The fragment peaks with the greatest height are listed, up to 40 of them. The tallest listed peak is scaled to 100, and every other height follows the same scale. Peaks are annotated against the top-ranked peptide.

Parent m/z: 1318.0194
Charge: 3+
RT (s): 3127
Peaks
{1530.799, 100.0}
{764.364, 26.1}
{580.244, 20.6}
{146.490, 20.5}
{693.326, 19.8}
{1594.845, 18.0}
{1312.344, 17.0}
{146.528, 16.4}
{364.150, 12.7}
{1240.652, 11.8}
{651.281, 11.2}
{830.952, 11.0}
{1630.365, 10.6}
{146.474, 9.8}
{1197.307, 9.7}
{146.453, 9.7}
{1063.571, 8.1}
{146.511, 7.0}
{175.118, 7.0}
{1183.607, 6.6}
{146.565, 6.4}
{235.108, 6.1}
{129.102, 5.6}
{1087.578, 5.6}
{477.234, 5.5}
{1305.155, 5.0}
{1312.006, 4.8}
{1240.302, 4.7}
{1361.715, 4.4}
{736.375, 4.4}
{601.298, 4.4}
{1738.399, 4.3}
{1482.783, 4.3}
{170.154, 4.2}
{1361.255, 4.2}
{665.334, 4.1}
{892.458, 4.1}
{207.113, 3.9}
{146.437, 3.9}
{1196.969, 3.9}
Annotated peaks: y1 175.118, y14++ 830.952, y21++ 1183.607, y27++ 1530.799, y28++ 1594.845, y29++ 1630.365, y31++ 1738.399, y32+++ 1196.969, b2 235.108, b3 364.150, b4 477.234, b5 580.244, b6 693.326, b7 764.364, b8 892.458, a2 207.113, a6 665.334, p-H2O+++ 1312.006, p-NH3+++ 1312.344, y32+++ M+1 1197.307
Interpretation: AYELCLAKPELLEIGYEIAGDRIEEAIYAPSKVER - 0.90
Mods: none
Elemental formula: C178H283N43O56S
Calculated monoisotopic mass: 3951.0340 Da
Error: +0.6 ppm
Intensity explained: 66%
Bond coverage: 10 of 34
From protein: Polyribonucleotide nucleotidyltransferase (pnp, B2UNA9)
Residues: 231-265
Taxon: Akkermansia muciniphila
Order not shown by the fragments: A1-Y2, P9-I14, G15-D21, R22-E34

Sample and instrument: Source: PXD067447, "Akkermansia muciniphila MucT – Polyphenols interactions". Source species: Akkermansia muciniphila ATCC BAA-835. Experimental condition: strain: MucT (ATCC BAA-835); material: cells; medium: basal medium; treatment: vehicle control; time: 21 h. Protein cleavage by trypsin. Recorded with HCD fragmentation (instrument: Orbitrap Exploris 480).